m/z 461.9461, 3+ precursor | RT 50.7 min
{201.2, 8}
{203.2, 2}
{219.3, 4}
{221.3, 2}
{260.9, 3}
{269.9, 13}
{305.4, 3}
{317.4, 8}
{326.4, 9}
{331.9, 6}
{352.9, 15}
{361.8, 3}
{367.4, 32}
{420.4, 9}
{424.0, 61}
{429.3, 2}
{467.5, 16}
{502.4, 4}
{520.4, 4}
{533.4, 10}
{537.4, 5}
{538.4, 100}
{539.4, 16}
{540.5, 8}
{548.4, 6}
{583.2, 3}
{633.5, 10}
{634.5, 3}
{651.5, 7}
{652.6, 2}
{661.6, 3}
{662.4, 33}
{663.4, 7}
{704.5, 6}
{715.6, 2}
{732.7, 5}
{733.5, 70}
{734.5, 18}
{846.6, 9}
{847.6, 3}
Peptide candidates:
1. [iTRAQ8plex]-DLEALSK[iTRAQ8plex] - highly likely
Modified residues: an iTRAQ 8-plex tag on the N-terminus and an iTRAQ 8-plex tag on K7
Error: -4.8 ppm
Matched intensity: 86%
Bond coverage: 6 of 6
Stretches of unproven order: none
Fragment assignments: {"y2": 538.4, "y2^2": 269.9, "y3": 651.5, "y3^2": 326.4, "y4^2": 361.8, "b1": 420.4, "b2": 533.4, "b3": 662.4, "b4": 733.5, "b4^2": 367.4, "b5": 846.6, "b5^2": 424.0, "b6^2": 467.5, "y2-H2O": 520.4, "y3-H2O": 633.5, "y4-H2O": 704.5, "y4-H2O^2": 352.9, "b4-H2O": 715.6, "y2 13C": 539.4, "y3 13C": 652.6, "b3 13C": 663.4, "b4 13C": 734.5, "b5 13C": 847.6}

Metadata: The origin of the sample is Rattus rattus. Conditions of this sample: material: INS-1E insulinoma cells; strain: INS-1E. Peptides were produced with trypsin as the protease. Fragmentation: CID; instrument: LTQ Orbitrap Velos. Fragment masses are of low resolution, good to about 0.5 m/z.